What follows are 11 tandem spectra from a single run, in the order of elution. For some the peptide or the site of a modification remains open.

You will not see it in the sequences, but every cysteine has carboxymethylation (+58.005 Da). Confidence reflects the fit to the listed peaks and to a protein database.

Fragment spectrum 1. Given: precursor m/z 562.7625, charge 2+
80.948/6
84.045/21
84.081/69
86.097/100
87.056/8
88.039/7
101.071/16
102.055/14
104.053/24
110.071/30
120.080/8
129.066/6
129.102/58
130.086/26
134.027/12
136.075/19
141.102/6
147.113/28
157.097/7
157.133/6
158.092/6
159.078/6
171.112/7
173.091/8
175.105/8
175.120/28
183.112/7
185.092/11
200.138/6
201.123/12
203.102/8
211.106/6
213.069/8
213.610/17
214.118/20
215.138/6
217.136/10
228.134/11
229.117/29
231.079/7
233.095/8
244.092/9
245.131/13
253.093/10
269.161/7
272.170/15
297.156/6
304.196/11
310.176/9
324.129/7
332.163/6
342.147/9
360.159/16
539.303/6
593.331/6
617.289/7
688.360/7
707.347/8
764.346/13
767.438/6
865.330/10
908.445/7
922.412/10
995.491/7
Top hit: TTSAGTGGMWR
Assignment confidence: 50%
Marked peaks:
80.948/6 "unknown"
84.045/21 "unknown"
84.081/69 "unknown"
86.097/100 "unknown"
87.056/8 "unknown"
88.039/7 "unknown"
101.071/16 "unknown"
102.055/14 "unknown"
104.053/24 "immonium M"
110.071/30 "unknown"
120.080/8 "unknown"
129.066/6 "unknown"
129.102/58 "unknown"
130.086/26 "unknown"
134.027/12 "unknown"
136.075/19 "unknown"
141.102/6 "unknown"
147.113/28 "unknown"
157.097/7 "unknown"
157.133/6 "unknown"
158.092/6 "y1-17"
159.078/6 "unknown"
171.112/7 "unknown"
173.091/8 "unknown"
175.105/8 "a2"
175.120/28 "y1"
183.112/7 "unknown"
185.092/11 "b2-18"
200.138/6 "unknown"
201.123/12 "unknown"
203.102/8 "b2"
211.106/6 "unknown"
213.069/8 "unknown"
213.610/17 "unknown"
214.118/20 "unknown"
215.138/6 "unknown"
217.136/10 "unknown"
228.134/11 "unknown"
229.117/29 "unknown"
231.079/7 "unknown"
233.095/8 "unknown"
244.092/9 "unknown"
245.131/13 "unknown"
253.093/10 "unknown"
269.161/7 "unknown"
272.170/15 "unknown"
297.156/6 "unknown"
304.196/11 "unknown"
310.176/9 "unknown"
324.129/7 "unknown"
332.163/6 "unknown"
342.147/9 "unknown"
360.159/16 "unknown"
539.303/6 "unknown"
593.331/6 "unknown"
617.289/7 "unknown"
688.360/7 "unknown"
707.347/8 "unknown"
764.346/13 "y7"
767.438/6 "unknown"
865.330/10 "unknown"
908.445/7 "unknown"
922.412/10 "y9"
995.491/7 "unknown"

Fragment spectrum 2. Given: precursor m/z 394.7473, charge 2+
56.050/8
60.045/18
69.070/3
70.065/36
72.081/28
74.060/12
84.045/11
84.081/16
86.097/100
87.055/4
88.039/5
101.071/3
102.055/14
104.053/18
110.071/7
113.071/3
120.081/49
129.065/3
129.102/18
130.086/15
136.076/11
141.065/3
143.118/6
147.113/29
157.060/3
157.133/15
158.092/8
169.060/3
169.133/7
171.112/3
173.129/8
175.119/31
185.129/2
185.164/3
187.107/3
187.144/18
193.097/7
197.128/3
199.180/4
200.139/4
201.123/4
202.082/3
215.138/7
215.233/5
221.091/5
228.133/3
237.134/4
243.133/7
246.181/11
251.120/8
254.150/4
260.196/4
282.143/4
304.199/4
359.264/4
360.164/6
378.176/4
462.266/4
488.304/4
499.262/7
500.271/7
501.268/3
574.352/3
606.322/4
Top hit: no reliable match

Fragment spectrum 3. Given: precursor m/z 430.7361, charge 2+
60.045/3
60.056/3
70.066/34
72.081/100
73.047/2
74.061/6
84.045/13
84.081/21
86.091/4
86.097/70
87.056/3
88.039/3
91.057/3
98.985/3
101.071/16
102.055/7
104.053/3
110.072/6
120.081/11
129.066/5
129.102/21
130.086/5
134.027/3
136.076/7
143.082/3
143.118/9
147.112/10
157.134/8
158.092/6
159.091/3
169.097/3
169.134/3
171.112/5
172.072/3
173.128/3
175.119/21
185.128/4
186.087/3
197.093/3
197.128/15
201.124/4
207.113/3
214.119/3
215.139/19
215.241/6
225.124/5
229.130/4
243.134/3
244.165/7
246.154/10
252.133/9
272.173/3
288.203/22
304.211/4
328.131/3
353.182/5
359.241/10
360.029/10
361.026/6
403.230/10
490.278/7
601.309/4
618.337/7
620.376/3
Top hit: EIQMLAR
Assignment confidence: 85%
Marked peaks:
60.045/3 "unknown"
60.056/3 "unknown"
70.066/34 "unknown"
72.081/100 "unknown"
73.047/2 "unknown"
74.061/6 "unknown"
84.045/13 "immonium E-18"
84.081/21 "unknown"
86.091/4 "unknown"
86.097/70 "immonium L/I"
87.056/3 "unknown"
88.039/3 "unknown"
91.057/3 "unknown"
98.985/3 "unknown"
101.071/16 "immonium Q"
102.055/7 "a1"
104.053/3 "immonium M"
110.072/6 "unknown"
120.081/11 "unknown"
129.066/5 "unknown"
129.102/21 "unknown"
130.086/5 "unknown"
134.027/3 "unknown"
136.076/7 "unknown"
143.082/3 "unknown"
143.118/9 "unknown"
147.112/10 "unknown"
157.134/8 "unknown"
158.092/6 "y1-17"
159.091/3 "unknown"
169.097/3 "unknown"
169.134/3 "unknown"
171.112/5 "unknown"
172.072/3 "unknown"
173.128/3 "unknown"
175.119/21 "y1"
185.128/4 "unknown"
186.087/3 "unknown"
197.093/3 "unknown"
197.128/15 "unknown"
201.124/4 "unknown"
207.113/3 "unknown"
214.119/3 "unknown"
215.139/19 "a2"
215.241/6 "unknown"
225.124/5 "b2-18"
229.130/4 "y2-17"
243.134/3 "b2"
244.165/7 "unknown"
246.154/10 "y2"
252.133/9 "unknown"
272.173/3 "unknown"
288.203/22 "unknown"
304.211/4 "unknown"
328.131/3 "unknown"
353.182/5 "b3-18"
359.241/10 "y3"
360.029/10 "unknown"
361.026/6 "unknown"
403.230/10 "unknown"
490.278/7 "y4"
601.309/4 "y5-17"
618.337/7 "y5"
620.376/3 "unknown"

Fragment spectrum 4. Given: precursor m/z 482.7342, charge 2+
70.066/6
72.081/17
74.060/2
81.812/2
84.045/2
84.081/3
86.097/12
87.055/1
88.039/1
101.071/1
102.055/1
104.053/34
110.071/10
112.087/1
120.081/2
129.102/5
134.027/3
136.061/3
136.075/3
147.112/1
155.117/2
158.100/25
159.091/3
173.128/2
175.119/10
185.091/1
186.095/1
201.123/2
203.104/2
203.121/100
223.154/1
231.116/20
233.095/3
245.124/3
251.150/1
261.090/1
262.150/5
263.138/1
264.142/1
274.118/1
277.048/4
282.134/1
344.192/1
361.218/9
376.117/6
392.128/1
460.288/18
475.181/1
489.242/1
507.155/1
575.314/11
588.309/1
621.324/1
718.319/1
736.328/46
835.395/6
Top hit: not identified
Part of the spectrum fits: MVCDVVSR, charge 2, m/z 483.72; its peaks: 175.119 is y1, 231.116 is b2, 262.150 is y2, 361.218 is y3, 392.128 is b3, 460.288 is y4, 507.155 is b4, 575.314 is y5, 736.328 is y6, 835.395 is y7

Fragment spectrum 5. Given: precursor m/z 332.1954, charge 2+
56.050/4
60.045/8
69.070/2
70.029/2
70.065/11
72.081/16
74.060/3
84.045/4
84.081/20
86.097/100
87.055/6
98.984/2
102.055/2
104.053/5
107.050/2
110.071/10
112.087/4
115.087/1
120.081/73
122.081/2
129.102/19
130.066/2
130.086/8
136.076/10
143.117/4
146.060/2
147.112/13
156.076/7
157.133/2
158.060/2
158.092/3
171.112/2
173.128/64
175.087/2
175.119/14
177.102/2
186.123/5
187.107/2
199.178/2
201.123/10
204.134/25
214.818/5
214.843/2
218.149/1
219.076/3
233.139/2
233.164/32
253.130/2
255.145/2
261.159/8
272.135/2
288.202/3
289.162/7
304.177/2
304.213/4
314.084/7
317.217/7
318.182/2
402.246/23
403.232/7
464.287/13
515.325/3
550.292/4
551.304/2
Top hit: IFGAGAK
Assignment confidence: 55%
Marked peaks:
56.050/4 "unknown"
60.045/8 "unknown"
69.070/2 "unknown"
70.029/2 "unknown"
70.065/11 "unknown"
72.081/16 "unknown"
74.060/3 "unknown"
84.045/4 "unknown"
84.081/20 "immonium K-17"
86.097/100 "immonium L/I"
87.055/6 "unknown"
98.984/2 "unknown"
102.055/2 "unknown"
104.053/5 "unknown"
107.050/2 "unknown"
110.071/10 "unknown"
112.087/4 "unknown"
115.087/1 "unknown"
120.081/73 "immonium F"
122.081/2 "unknown"
129.102/19 "y1-18"
130.066/2 "unknown"
130.086/8 "y1-17"
136.076/10 "unknown"
143.117/4 "unknown"
146.060/2 "unknown"
147.112/13 "y1"
156.076/7 "unknown"
157.133/2 "unknown"
158.060/2 "unknown"
158.092/3 "unknown"
171.112/2 "unknown"
173.128/64 "unknown"
175.087/2 "unknown"
175.119/14 "unknown"
177.102/2 "unknown"
186.123/5 "unknown"
187.107/2 "unknown"
199.178/2 "unknown"
201.123/10 "y2-17"
204.134/25 "unknown"
214.818/5 "unknown"
214.843/2 "unknown"
218.149/1 "y2"
219.076/3 "unknown"
233.139/2 "unknown"
233.164/32 "a2"
253.130/2 "unknown"
255.145/2 "unknown"
261.159/8 "b2"
272.135/2 "unknown"
288.202/3 "unknown"
289.162/7 "unknown"
304.177/2 "unknown"
304.213/4 "unknown"
314.084/7 "unknown"
317.217/7 "unknown"
318.182/2 "b3"
402.246/23 "unknown"
403.232/7 "y5"
464.287/13 "unknown"
515.325/3 "unknown"
550.292/4 "y6"
551.304/2 "unknown"

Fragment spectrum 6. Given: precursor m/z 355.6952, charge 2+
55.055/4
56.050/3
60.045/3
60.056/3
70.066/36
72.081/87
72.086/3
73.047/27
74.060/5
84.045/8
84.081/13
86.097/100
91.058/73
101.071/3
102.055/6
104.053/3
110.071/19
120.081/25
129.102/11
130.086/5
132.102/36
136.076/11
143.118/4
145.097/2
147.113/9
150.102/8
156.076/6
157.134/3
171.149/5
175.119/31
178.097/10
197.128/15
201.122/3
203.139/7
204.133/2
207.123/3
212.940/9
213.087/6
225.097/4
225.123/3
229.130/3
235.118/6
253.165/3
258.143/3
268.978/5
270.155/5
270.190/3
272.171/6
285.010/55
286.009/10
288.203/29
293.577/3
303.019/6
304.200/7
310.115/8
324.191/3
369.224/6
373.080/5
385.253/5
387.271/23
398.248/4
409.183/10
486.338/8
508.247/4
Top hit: unassigned

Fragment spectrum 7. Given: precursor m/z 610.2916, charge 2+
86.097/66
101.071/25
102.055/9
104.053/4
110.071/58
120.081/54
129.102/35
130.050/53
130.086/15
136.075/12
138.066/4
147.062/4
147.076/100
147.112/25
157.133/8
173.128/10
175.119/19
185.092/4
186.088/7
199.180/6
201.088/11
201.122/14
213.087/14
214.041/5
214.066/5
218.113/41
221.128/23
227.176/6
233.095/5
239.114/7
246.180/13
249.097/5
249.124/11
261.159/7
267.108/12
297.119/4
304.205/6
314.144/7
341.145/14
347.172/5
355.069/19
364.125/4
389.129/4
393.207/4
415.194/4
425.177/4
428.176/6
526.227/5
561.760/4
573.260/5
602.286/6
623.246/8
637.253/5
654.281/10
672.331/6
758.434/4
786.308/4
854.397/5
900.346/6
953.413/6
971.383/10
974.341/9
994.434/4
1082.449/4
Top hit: unknown

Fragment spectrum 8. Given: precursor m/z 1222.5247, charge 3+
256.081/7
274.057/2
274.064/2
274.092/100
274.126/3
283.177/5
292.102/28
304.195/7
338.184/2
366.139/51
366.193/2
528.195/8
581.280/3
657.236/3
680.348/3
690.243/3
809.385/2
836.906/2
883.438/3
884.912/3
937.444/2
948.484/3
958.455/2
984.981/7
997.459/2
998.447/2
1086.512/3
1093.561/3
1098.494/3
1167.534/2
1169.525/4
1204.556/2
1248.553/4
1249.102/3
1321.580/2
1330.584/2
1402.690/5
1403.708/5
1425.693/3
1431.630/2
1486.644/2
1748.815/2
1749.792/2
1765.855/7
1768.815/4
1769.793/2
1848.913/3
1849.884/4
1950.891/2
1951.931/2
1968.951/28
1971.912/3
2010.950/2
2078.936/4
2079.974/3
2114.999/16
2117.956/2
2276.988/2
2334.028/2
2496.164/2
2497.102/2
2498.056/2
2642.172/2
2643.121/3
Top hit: no reliable match

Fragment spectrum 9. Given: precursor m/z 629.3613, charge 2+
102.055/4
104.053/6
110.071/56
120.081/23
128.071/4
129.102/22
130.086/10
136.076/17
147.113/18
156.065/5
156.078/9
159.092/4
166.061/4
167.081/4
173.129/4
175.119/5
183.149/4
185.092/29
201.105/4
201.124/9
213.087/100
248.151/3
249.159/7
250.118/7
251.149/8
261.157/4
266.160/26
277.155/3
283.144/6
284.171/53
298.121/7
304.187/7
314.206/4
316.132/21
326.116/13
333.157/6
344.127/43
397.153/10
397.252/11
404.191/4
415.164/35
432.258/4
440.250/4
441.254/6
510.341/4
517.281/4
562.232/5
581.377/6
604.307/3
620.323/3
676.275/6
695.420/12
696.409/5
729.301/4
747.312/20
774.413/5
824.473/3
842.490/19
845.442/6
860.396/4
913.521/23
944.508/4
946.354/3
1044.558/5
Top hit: SLIVAGLGDGSIR
Assignment confidence: 65%
Close rivals: KLSSSSSALLHK (20%)
More than one sequence is compatible with the scan.
Marked peaks under the best match:
102.055/4 "unknown"
104.053/6 "unknown"
110.071/56 "unknown"
120.081/23 "unknown"
128.071/4 "unknown"
129.102/22 "unknown"
130.086/10 "unknown"
136.076/17 "unknown"
147.113/18 "unknown"
156.065/5 "unknown"
156.078/9 "unknown"
159.092/4 "unknown"
166.061/4 "unknown"
167.081/4 "unknown"
173.129/4 "a2"
175.119/5 "y1"
183.149/4 "unknown"
185.092/29 "unknown"
201.105/4 "unknown"
201.124/9 "b2"
213.087/100 "unknown"
248.151/3 "unknown"
249.159/7 "unknown"
250.118/7 "unknown"
251.149/8 "unknown"
261.157/4 "unknown"
266.160/26 "unknown"
277.155/3 "unknown"
283.144/6 "unknown"
284.171/53 "unknown"
298.121/7 "unknown"
304.187/7 "unknown"
314.206/4 "b3"
316.132/21 "unknown"
326.116/13 "unknown"
333.157/6 "unknown"
344.127/43 "unknown"
397.153/10 "unknown"
397.252/11 "unknown"
404.191/4 "unknown"
415.164/35 "unknown"
432.258/4 "y4"
440.250/4 "unknown"
441.254/6 "unknown"
510.341/4 "unknown"
517.281/4 "unknown"
562.232/5 "unknown"
581.377/6 "unknown"
604.307/3 "y6"
620.323/3 "unknown"
676.275/6 "unknown"
695.420/12 "unknown"
696.409/5 "unknown"
729.301/4 "unknown"
747.312/20 "unknown"
774.413/5 "y8"
824.473/3 "unknown"
842.490/19 "unknown"
845.442/6 "y9"
860.396/4 "unknown"
913.521/23 "unknown"
944.508/4 "y10"
946.354/3 "unknown"
1044.558/5 "unknown"

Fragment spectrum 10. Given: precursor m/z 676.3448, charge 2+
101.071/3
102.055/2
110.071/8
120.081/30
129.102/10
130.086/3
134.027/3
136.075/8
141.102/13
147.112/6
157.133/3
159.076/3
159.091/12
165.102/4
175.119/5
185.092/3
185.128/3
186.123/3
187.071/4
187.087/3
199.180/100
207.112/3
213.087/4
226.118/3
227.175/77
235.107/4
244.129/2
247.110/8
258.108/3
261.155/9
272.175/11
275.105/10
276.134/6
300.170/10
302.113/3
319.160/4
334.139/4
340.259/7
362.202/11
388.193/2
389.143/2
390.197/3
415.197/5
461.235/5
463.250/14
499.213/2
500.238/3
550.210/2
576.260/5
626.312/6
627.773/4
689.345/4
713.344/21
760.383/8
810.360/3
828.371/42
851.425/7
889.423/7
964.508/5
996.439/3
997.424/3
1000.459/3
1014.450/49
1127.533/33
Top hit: no reliable match
Part of the spectrum fits: DAFQEALDAAGDK, charge 2, m/z 675.81; its peaks: 147.112 is y1, 187.071 is b2, 319.160 is y3, 334.139 is b3, 390.197 is y4, 461.235 is y5, 576.260 is y6, 689.345 is y7, 760.383 is y8, 889.423 is y9

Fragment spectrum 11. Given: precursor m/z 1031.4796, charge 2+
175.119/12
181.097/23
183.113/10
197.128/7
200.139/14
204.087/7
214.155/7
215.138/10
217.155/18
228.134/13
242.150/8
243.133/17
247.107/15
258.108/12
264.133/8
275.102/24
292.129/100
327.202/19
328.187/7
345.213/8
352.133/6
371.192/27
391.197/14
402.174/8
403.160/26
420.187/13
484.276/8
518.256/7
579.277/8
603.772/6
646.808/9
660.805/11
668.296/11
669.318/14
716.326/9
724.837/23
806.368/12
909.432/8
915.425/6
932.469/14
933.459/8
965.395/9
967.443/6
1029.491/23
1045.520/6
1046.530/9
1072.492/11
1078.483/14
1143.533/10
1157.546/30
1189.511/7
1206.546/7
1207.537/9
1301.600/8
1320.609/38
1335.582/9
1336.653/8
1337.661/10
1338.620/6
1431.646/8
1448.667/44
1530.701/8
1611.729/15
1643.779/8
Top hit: no confident match

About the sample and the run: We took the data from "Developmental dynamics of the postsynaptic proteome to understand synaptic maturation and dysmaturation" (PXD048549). Species listed for the study: Callithrix jacchus and Mus musculus. Conditions of this sample: health: normal; time: adult; extract: postsynaptic density fraction. The sample was digested using trypsin. Recorded with HCD fragmentation (instrument: Q Exactive HF-X).